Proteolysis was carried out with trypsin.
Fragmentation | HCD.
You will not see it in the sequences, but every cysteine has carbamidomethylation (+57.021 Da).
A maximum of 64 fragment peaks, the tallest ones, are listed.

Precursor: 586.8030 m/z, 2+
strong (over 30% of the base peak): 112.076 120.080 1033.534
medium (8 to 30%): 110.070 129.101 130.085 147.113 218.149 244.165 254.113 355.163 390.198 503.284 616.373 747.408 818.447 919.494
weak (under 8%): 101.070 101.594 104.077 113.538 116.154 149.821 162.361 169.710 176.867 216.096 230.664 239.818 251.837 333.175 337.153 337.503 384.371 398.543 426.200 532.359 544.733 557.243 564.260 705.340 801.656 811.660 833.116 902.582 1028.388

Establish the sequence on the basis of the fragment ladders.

In neutral form, the 2+ precursor at m/z 586.8030 has a mass of 1171.591 Da.

Here is the y series, read from the C-terminus and starting from water plus a proton (19.018):
y1 147.113: +128.095 = K
y2 218.149: +71.036 = A
y3 333.175: +115.026 = D
y4 390.198: +57.023 = G
y5 503.284: +113.086 = L/I
y6 616.373: +113.089 = L/I
y7 747.408: +131.035 = M
y8 818.447: +71.039 = A
y9 919.494: +101.047 = T
y10 1033.534: +114.040 = N
From the last y ion up to MH+: 139.06 = P with the terminal +42.01

b ladder from the N-terminus, baseline proton = 1.007:
b? 254.113: +253.106 = an unassigned stretch
b? 355.163: +101.050 = T
b? 426.200: +71.037 = A
b? 557.243: +131.043 = M

Matched to (+42.01)-PNTAMLLGDAK, 1171.591 Da calc. The masses do not tell L from I, so that choice is not read from the ladders.

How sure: confident
Peak assignments:
112.076: a1
129.101: y1-18
130.085: y1-17
147.113: y1
216.096: int(NT)
218.149: y2
254.113: b2
333.175: y3
337.153: b3-18
355.163: b3
390.198: y4
426.200: b4
503.284: y5
557.243: b5
616.373: y6
747.408: y7
818.447: y8
919.494: y9
1033.534: y10